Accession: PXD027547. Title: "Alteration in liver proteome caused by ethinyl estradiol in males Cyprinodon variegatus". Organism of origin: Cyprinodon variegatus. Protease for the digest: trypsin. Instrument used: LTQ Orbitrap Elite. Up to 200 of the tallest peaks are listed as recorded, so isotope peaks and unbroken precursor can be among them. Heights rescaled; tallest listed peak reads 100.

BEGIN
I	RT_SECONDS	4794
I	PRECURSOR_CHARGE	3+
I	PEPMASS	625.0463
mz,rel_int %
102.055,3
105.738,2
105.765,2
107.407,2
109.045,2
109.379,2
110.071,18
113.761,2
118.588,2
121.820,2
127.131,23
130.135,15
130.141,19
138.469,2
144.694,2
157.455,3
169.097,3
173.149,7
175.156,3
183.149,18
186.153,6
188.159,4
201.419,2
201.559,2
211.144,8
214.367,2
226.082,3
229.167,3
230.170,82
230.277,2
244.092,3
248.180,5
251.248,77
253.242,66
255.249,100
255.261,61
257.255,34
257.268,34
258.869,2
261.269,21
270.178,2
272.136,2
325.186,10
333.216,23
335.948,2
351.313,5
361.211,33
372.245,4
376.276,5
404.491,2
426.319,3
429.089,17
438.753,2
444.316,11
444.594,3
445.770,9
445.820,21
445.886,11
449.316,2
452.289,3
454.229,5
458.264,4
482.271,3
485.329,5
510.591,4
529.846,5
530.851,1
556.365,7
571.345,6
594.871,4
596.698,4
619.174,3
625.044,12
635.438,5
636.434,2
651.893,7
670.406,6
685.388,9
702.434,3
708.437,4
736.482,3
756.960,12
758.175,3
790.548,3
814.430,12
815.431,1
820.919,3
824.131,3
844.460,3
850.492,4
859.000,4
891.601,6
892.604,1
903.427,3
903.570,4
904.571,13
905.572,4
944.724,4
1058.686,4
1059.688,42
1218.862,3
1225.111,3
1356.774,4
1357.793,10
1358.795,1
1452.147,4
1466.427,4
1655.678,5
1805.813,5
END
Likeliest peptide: (tmt)-MPINEPATGK(tmt)K(tmt) 0.99
Modifications: a TMT 6/10/11-plex tag on the N-terminus, a TMT 6/10/11-plex tag on K10 and a TMT 6/10/11-plex tag on K11
Chemical formula: C75[13C]12H148N17[15N]3O22S
Calculated mass: 1872.1111 Da
Intensity explained: 30%
Backbone bonds with an ion: 8 of 10
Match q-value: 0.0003
Neutral mass: 1872.117 Da
Stretches of unproven order: P6-A7, G9-K10
Identified fragments: 102.055 imm. E | 127.131 reporter | 130.135 reporter | 130.141 reporter | 230.170 whole tag | 333.216 a_1 | 361.211 b_1 | 376.276 y_1 | 458.264 b_2 | 571.345 b_3 | 594.871 y_7^2 | 625.044 p^3 | 651.893 y_8^2 | 685.388 b_4 | 708.437 y_9^2 | 756.960 y_10^2 | 790.548 y_3 | 814.430 b_5 | 815.431 b_5 13C | 891.601 y_4 | 892.604 y_4 13C | 1059.688 y_6